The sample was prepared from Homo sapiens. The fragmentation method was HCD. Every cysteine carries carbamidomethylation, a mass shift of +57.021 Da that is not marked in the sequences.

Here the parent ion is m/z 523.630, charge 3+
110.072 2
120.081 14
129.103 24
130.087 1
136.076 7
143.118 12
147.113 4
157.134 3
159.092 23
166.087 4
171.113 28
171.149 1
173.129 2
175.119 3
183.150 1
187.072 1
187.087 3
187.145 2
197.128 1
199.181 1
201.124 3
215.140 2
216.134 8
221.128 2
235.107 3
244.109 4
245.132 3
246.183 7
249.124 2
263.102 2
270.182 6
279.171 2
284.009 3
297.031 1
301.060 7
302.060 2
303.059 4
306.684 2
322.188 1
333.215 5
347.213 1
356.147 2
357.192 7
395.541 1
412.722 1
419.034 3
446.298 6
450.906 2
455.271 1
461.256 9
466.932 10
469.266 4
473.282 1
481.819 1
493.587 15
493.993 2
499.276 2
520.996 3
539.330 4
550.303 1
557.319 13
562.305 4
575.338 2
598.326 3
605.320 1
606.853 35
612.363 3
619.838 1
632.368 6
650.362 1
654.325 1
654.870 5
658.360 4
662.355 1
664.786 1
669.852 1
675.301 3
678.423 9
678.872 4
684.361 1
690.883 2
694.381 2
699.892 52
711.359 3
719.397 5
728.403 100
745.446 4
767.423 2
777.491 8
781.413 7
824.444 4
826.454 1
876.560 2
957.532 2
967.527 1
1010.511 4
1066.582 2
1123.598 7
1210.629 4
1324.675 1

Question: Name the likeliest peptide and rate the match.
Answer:
* LGWVRPDLGELSKV (confidence 99%)

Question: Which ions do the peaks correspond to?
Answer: a_2 at 143.118, Imm-W at 159.092, b_2 at 171.113, int(LS-CO) at 173.129, int(GE) at 187.072, int(LS) at 201.124, y_4-NH3²⁺ at 215.140, int(SK) at 216.134, int(GW) at 244.109, y_2 at 246.183, y_5-H2O²⁺ at 279.171, b_5²⁺ at 306.684, y_3 at 333.215, b_3 at 357.192, b_7²⁺ at 412.722, y_4 at 446.298, y_12³⁺ at 466.932, b_8²⁺ at 469.266, int(GWVR) at 499.276, y_10²⁺ at 557.319, b_10²⁺ at 562.305, y_5 at 575.338, y_11²⁺ at 606.853, b_5 at 612.363, y_6 at 632.368, b_12²⁺ at 662.355, y_12-H2O²⁺ at 690.883, y_12²⁺ at 699.892, y_13-H2O²⁺ at 719.397, y_13²⁺ at 728.403, y_7 at 745.446, b_7 at 824.444, y_9 at 957.532, b_10 at 1123.598